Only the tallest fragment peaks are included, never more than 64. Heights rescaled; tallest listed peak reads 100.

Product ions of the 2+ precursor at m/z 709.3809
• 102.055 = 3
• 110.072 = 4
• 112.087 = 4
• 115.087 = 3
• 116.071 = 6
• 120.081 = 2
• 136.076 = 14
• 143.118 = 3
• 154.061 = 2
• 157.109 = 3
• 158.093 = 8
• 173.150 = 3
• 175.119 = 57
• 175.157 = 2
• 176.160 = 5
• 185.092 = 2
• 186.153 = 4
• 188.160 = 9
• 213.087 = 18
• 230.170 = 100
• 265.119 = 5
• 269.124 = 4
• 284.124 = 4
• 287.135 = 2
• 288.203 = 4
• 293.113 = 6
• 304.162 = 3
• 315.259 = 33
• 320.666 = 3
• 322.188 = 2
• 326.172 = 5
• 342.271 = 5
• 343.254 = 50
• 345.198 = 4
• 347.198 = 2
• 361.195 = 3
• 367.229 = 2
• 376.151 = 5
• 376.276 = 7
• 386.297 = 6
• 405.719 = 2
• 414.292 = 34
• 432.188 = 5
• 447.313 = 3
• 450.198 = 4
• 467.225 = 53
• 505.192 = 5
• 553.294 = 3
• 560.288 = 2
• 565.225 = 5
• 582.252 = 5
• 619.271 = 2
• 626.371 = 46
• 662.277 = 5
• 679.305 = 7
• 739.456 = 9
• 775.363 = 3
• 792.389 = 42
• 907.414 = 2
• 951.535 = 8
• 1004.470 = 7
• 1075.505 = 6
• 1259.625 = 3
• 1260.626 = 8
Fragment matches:
230.170	tag ion
175.119	y1
467.225	y3
343.254	b1
626.371	b4
792.389	y6
414.292	b2
315.259	a1
213.087	PD internal
136.076	imm. Y
739.456	b5
158.093	y1-NH3
951.535	b7
1004.470	y8
679.305	y5
386.297	a2
293.113	YE internal
1075.505	y9
326.172	PDL internal
505.192	PDYE internal
265.119	YE-CO internal
662.277	y5-NH3
565.225	y4-NH3
376.151	PDY internal
582.252	y4
112.087	imm. R-NH3
450.198	y3-NH3
284.124	APD internal
304.162	y2
157.109	y1-H2O
102.055	imm. E
775.363	y6-NH3
287.135	y2-NH3
185.092	PD-CO internal
907.414	y7
Likeliest peptide: (+229.16)-IAPDLPDYER
ID confidence: 99%
PTMs: a TMT 6/10/11-plex tag on the N-terminus
Formula: C61[13C]4H101N14[15N]O20
Calculated monoisotopic mass: 1416.7452 Da
Mass error: +1.5 ppm
Explained intensity: 84%
Bonds covered: 9 of 9
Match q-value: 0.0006
From protein: DISP complex protein LRCH3 (Lrch3, Q8BVU0)
Position in protein: 279-288
Measured neutral mass: 1416.747 Da
Order not shown by the fragments: none

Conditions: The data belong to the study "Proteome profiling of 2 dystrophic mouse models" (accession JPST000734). Species: Mus musculus. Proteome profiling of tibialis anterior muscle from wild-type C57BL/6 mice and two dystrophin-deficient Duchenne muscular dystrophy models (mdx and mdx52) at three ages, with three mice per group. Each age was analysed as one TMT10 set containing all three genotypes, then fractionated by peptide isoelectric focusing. Sample conditions: strain: C57BL/6 background; material: tibialis anterior muscle; health: mixed: healthy and Duchenne muscular dystrophy models; time: 80 weeks of age; multiplexed genotypes: wild type, mdx, mdx52 (3 mice each); fraction: IEF fraction 18. The protein sample was treated with trypsin for digestion. For these measurements the instrument was Q Exactive and fragmentation was done by HCD.